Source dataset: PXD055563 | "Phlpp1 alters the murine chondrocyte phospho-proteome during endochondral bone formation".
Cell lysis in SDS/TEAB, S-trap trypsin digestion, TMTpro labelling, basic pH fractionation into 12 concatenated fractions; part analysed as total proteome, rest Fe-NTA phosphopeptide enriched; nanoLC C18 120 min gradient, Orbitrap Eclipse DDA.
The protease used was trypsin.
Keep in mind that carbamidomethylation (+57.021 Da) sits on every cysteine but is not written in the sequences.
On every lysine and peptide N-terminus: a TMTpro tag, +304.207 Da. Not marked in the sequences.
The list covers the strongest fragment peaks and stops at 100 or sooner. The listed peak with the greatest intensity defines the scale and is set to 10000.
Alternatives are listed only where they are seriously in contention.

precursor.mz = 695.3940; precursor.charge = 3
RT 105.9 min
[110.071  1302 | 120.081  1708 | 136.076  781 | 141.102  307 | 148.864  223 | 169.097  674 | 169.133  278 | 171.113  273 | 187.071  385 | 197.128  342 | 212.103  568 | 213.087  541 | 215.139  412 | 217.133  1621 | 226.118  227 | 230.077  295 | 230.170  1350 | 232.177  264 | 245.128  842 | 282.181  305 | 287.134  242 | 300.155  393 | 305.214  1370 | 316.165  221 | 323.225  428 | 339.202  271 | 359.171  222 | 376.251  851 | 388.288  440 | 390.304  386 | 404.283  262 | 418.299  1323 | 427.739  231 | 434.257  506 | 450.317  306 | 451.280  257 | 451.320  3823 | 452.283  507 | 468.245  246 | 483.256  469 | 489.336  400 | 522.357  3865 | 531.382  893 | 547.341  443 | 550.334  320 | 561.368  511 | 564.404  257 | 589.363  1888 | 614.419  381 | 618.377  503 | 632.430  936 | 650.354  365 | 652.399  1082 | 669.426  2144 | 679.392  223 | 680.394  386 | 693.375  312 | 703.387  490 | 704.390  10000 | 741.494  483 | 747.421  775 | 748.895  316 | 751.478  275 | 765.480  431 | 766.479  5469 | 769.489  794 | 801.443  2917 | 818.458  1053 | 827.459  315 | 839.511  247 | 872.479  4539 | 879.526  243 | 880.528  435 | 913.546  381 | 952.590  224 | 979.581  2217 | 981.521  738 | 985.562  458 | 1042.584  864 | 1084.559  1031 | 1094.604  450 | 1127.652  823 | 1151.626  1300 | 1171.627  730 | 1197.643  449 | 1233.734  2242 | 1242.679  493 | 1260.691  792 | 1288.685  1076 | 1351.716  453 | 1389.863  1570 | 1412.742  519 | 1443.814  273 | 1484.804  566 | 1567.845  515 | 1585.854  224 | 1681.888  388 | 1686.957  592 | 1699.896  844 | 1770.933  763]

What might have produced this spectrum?
#1 ANVDPALGEFPFAK: 0.99

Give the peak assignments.
120.08 = imm. F, 141.10 = PA-CO internal, 169.10 = PA internal, 171.11 = LG internal, 187.07 = GE internal, 213.09 = DP internal, 217.13 = FP-CO internal, 245.13 = FP internal, 282.18 = PAL internal, 300.16 = LGE internal, 305.21 = cleaved tag, 316.17 = PFA internal, 339.20 = PALG internal, 376.25 = b_1, 451.32 = y_1, 468.25 = PALGE internal, 522.36 = y_2, 561.37 = a_3, 589.36 = b_3, 652.40 = y_3-NH3, 669.43 = y_3, 704.39 = b_4, 766.48 = y_4, 801.44 = b_5, 872.48 = b_6, 913.55 = y_5, 985.56 = b_7, 1042.58 = b_8, 1171.63 = b_9

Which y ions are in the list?
y1, y2, y3, y4 and y5.

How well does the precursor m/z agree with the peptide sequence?
With a calculated m/z of 695.3939, the error comes to +0.1 ppm.